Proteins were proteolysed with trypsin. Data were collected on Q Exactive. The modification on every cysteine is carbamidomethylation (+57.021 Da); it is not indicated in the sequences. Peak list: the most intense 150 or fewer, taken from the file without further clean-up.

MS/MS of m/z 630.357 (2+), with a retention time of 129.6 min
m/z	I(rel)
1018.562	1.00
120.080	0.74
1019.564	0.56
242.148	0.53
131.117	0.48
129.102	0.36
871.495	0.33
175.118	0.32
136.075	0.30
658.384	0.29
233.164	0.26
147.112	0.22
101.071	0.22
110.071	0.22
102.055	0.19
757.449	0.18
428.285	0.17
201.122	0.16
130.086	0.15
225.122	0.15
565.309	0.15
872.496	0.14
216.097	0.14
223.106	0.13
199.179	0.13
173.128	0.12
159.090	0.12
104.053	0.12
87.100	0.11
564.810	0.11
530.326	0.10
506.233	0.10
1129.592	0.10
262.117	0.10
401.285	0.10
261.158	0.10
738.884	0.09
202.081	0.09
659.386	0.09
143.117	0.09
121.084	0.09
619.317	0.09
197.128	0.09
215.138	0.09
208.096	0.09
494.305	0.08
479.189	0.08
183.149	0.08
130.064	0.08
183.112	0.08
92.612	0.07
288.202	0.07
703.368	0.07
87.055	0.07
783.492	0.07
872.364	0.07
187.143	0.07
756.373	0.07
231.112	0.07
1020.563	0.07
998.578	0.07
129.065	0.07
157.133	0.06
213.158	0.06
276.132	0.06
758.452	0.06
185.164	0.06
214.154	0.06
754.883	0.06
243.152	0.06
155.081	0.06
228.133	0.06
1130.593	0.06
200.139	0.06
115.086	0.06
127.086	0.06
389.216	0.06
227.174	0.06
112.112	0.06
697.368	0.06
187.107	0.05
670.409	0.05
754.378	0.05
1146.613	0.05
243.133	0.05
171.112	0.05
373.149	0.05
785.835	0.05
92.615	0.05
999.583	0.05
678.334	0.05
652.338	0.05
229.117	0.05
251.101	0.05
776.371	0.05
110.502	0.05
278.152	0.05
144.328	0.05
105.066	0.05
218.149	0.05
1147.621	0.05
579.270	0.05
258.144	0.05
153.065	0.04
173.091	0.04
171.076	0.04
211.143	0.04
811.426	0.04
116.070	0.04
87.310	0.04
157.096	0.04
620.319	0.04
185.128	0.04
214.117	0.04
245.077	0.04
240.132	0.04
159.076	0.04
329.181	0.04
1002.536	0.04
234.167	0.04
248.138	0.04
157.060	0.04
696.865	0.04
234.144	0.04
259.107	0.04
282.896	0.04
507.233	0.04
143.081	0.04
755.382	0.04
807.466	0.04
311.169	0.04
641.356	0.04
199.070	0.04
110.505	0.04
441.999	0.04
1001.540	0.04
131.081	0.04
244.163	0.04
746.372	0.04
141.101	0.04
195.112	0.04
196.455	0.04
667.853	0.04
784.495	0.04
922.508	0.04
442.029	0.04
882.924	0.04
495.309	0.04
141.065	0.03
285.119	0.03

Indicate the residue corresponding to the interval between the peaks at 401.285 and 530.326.
Peak-to-peak difference 129.041; matches glutamate (E), residue mass 129.043.

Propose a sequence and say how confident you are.
IQFNVQELLR
How sure: secure, 99%
Other candidates: n/a

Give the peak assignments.
175.118 y1 +R, 288.202 y2 +L, 401.285 y3 +L, 530.326 y4 +E, 658.384 y5 +Q, 757.449 y6 +V, 871.495 y7 +N, 1018.562 y8 +F, 1146.613 y9 +Q, 242.148 b2 +IQ, 389.216 b3 +F, 641.356 y5-NH3, 1001.540 y8-NH3, 1129.592 y9-NH3, 564.810 y9-H2O²⁺, 225.122 b2-NH3, 214.154 a2, 87.055 imm N, 101.071 imm Q, 102.055 imm E, 120.080 imm F, 121.084 imm F iso1, 243.152 b2 iso1, 565.309 y9-H2O²⁺ iso1, 659.386 y5 iso1, 758.452 y6 iso1, 872.496 y7 iso1, 1002.536 y8-NH3 iso1, 1019.564 y8 iso1, 1020.563 y8 iso2, 1130.593 y9-NH3 iso1, 1147.621 y9 iso1

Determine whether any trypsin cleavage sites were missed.
No missed sites.

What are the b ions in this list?
b2 and b3.

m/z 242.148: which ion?
The ion b2 accounts for m/z 242.148: the first 2 residues (IQ), charge 1+.

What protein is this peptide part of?
N-acetylneuraminate lyase (npl, A0A671X4G8), residues 248 to 257.